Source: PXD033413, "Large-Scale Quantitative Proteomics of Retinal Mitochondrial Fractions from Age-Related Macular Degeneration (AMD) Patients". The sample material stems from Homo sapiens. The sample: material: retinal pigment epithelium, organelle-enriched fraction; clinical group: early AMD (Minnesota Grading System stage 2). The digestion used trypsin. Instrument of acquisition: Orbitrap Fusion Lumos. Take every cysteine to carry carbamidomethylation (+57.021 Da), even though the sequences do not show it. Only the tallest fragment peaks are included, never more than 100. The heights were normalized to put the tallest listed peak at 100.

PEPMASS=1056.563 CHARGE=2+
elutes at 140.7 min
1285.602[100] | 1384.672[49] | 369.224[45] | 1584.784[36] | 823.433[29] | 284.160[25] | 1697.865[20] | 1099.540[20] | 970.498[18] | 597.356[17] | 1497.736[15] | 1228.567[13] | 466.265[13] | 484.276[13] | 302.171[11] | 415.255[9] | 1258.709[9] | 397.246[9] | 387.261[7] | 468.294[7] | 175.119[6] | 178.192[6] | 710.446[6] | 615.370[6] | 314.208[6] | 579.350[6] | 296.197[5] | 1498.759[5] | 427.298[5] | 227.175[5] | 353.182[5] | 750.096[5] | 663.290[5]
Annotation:
| m/z | ion |
|---|---|
| 175.12 | y(1)+ |
| 369.22 | y(3)+ |
| 468.29 | y(4)+ |
| 823.43 | y(7)+ |
| 970.50 | y(8)+ |
| 1099.54 | y(9)+ |
| 1285.60 | y(11)+ |
| 1384.67 | y(12)+ |
| 1584.78 | y(14)+ |
| 1697.87 | y(15)+ |
| 302.17 | b(3)+ |
| 415.26 | b(4)+ |
| 615.37 | b(6)+ |
| 284.16 | b(3)-H2O+ |
| 397.25 | b(4)-H2O+ |
| 597.36 | b(6)-H2O+ |
| 710.45 | b(7)-H2O+ |
| 387.26 | a(4)+ |
| 227.18 | internal LI |
| 296.20 | internal SLI-H2O |
| 314.21 | internal SLI |
Potential peptides: {"TSLILSLVGEEFPEEVPPR": 0.99}
Mods: none
Formula: C96H154N22O31
Intensity explained: 81%
Backbone bonds with an ion: 12 of 18
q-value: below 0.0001
Source protein: Mitochondrial Rho GTPase 2 (RHOT2, Q8IXI1)